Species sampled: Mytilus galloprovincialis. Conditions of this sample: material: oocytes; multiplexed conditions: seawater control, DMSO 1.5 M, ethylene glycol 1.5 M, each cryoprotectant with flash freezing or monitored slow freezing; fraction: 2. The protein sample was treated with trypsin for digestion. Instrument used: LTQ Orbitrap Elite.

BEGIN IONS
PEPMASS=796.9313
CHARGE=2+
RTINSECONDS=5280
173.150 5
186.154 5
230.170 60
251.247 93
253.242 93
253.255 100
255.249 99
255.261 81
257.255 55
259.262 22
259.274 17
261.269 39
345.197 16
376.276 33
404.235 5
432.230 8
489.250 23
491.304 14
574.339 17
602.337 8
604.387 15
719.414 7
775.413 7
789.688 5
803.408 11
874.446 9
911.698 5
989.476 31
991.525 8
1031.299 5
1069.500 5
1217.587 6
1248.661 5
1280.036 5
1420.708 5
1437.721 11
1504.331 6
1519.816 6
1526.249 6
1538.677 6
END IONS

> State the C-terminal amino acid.
Lysine, K.

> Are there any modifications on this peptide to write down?
Yes, this peptide carries a TMT 6/10/11-plex tag on the N-terminus and a TMT 6/10/11-plex tag on K11.

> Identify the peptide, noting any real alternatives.
  (tmt)-DSGISNADIDK(tmt) 0.99

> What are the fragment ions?
230.170  intact tag
376.276  y1
989.476  b8
489.250  b3
574.339  a4
345.197  b1
604.387  y3
491.304  y2
803.408  b6
874.446  b7
602.337  b4
991.525  y7
432.230  b2
719.414  y4
775.413  a6
1217.587  b10
404.235  a2
1248.661  y10

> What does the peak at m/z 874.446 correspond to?
The peak at m/z 874.446 belongs to b7, i.e. the first 7 residues (DSGISNA), charge 1+.

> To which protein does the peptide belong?
Endoplasmic reticulum junction formation protein lunapark (MGAL_10B008432, A0A8B6FZU5), residues 311 to 321 (not unique: other genes encoding it, 1).

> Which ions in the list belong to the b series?
b1, b2, b3, b4, b6, b7, b8 and b10.